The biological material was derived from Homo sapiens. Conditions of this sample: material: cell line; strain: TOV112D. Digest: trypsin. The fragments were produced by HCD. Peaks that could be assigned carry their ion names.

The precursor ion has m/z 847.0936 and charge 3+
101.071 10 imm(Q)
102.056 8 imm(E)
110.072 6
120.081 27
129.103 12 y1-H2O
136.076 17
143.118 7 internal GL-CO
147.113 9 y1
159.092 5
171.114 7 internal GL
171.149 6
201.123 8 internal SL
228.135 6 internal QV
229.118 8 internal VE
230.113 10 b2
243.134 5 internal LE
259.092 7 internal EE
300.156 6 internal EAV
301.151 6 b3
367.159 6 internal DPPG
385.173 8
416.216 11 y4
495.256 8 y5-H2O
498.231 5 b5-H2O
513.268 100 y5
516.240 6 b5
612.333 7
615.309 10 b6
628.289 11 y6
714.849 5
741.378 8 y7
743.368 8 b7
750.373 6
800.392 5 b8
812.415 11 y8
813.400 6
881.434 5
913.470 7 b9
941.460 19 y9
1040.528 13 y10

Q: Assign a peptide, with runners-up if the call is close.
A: TQASQVQGLGSLEEAVEALDPPGDK
Match probability: 0.99
Could also be: none in contention